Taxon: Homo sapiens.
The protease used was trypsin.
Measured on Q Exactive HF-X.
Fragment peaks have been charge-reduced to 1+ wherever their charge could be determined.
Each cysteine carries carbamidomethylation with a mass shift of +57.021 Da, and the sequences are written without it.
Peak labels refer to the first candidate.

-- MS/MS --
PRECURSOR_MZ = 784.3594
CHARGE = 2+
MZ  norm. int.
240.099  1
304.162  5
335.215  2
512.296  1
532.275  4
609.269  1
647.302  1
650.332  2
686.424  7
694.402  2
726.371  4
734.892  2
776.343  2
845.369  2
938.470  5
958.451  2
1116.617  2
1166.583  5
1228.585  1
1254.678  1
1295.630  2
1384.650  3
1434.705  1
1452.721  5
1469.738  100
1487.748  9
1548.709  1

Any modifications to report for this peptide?
Yes, it bears phosphorylation on S6.

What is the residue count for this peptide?
Number of residues: 12.

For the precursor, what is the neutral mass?
With 1.00728 as the proton mass, (m/z − 1.00728) × 2 = 1566.704 Da.

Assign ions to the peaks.
b8-98 at 938.470 | y2 at 304.162 | b10-98 at 1166.583 | y4 at 532.275 | b11-98 at 1295.630 | y6 at 776.343 | y8-98 at 958.451 | y7-98 at 845.369 | b6-98 at 694.402 | y5 at 647.302 | b4 at 512.296

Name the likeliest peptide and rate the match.
LQNRIS[Phospho]EDVEER
ID confidence: 0.99
Runners-up: none close